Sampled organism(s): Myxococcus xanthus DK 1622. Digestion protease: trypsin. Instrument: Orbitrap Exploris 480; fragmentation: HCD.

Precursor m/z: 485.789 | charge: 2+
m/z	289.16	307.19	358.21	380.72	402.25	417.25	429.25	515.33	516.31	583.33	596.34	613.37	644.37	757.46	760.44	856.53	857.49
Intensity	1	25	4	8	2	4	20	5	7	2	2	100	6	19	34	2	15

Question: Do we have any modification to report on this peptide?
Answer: The answer is no.

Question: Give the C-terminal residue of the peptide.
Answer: Arginine (R).

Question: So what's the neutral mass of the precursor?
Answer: Neutral mass = 2 × (m/z − 1.00728) = 969.563 Da.

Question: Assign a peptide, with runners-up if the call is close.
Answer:
1. LPFPVLER, 99%

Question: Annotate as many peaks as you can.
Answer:
- y5, 613.37
- y6, 760.44
- y5^2, 307.19
- y7^2, 429.25
- y7, 857.49
- y6^2, 380.72
- y4, 516.31
- b3, 358.21
- y3, 417.25
- y5-NH3, 596.34